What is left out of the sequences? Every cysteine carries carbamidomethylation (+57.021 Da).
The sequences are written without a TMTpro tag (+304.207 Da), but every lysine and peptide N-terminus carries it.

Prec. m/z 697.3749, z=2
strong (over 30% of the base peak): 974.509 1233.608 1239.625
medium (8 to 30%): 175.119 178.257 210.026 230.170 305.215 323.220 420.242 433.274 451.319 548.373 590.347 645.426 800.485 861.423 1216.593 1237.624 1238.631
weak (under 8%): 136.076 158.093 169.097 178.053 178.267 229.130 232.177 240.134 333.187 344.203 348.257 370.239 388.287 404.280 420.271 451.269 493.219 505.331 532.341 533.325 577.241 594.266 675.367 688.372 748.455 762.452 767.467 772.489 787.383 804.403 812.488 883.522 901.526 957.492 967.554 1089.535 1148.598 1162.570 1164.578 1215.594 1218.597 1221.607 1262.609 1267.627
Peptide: DLGPLTCSAR - 0.99
Theoretical neutral mass: 1392.7356 Da
Intensity explained: 37%
Cleavages seen: 8 of 9
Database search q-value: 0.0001
Protein match: Striated muscle-specific serine/threonine-protein kinase (Speg, Q62407)
Species: Mus musculus
Ions assigned:
| m/z | ion |
|---|---|
| 974.51 | y9 |
| 420.24 | b1 |
| 175.12 | y1 |
| 861.42 | y8 |
| 590.35 | b3 |
| 800.49 | b5 |
| 305.22 | cleaved tag |
| 688.37 | precursor-18(2+) |
| 533.33 | b2 |
| 505.33 | a2 |
| 804.40 | y7 |
| 883.52 | b6-18 |
| 493.22 | y4 |
| 787.38 | y7-17 |
| 577.24 | y5-17 |
| 772.49 | a5 |
| 158.09 | y1-17 |
| 594.27 | y5 |
| 333.19 | y3 |
| 1148.60 | b8 |
| 229.13 | y2-17 |
| 901.53 | b6 |

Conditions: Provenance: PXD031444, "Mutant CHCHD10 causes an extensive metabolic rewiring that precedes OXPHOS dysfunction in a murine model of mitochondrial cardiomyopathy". Sampled organism(s): Mus musculus. The sample: material: heart. Peptides were produced with trypsin as the protease. Instrument: Orbitrap Fusion Lumos, HCD.